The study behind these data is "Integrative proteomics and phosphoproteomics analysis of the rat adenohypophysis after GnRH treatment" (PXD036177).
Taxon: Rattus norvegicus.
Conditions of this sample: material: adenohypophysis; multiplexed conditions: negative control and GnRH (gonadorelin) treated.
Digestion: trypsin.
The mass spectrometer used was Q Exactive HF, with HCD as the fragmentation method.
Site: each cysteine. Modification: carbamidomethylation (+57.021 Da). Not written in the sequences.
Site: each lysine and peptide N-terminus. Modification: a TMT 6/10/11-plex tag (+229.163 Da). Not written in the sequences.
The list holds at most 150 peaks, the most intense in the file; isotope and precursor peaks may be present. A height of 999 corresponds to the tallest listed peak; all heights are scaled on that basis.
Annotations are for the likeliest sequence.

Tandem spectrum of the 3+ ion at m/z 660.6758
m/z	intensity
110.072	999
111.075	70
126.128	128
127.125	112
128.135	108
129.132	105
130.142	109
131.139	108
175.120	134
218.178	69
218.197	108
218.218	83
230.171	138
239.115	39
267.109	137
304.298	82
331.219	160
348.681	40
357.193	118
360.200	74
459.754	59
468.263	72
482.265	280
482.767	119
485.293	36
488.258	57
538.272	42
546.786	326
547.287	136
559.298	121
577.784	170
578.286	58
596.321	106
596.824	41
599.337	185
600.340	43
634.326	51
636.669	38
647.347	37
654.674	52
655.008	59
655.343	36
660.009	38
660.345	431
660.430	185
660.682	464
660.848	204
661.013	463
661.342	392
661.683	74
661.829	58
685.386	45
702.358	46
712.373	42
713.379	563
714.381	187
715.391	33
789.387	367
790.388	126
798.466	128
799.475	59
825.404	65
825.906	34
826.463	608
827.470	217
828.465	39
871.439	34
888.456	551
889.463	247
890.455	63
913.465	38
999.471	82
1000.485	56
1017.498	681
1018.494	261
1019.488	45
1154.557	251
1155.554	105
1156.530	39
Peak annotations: 110.072 = immonium H, 111.075 = immonium H isotope, 126.128 = reporter ion, 127.125 = reporter ion, 128.135 = reporter ion, 129.132 = reporter ion, 130.142 = reporter ion, 131.139 = reporter ion, 175.120 = y1, 230.171 = tag ion, 239.115 = internal HE-CO, 267.109 = internal HE, 331.219 = b1, 360.200 = y3, 482.265 = b7++, 482.767 = b7++ isotope, 485.293 = b3, 488.258 = y4, 538.272 = b8-NH3++, 546.786 = b8++, 547.287 = b8++ isotope, 559.298 = y5, 577.784 = y10++, 578.286 = y10++ isotope, 596.321 = b9++, 596.824 = b9++ isotope, 599.337 = b4, 600.340 = b4 isotope, 634.326 = y11++, 654.674 = precursor-H2O+++, 655.008 = precursor-H2O+++ isotope, 655.343 = precursor-H2O+++ 2nd isotope, 685.386 = a5, 702.358 = b11-H2O++, 713.379 = b5, 714.381 = b5 isotope, 789.387 = y7, 790.388 = y7 isotope, 798.466 = a6, 799.475 = a6 isotope, 825.404 = y15++, 825.906 = y15++ isotope, 826.463 = b6, 827.470 = b6 isotope, 888.456 = y8, 889.463 = y8 isotope, 1017.498 = y9, 1018.494 = y9 isotope, 1019.488 = y9 2nd isotope, 1154.557 = y10, 1155.554 = y10 isotope
Leading candidate: TPGNNLHEVETAQGQR
Probability: 99%
PTMs: only the fixed ones
Formula: C79[13C]4H135N26[15N]O29
Theoretical neutral mass: 1979.0024 Da
Bonds covered: 12 of 15
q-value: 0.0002
Protein match: Probable RNA-binding protein EIF1AD (Eif1ad, Q5RKI6)
Residues: 33-48
Order taken from the database: P2-G3, E10-T11, G14-Q15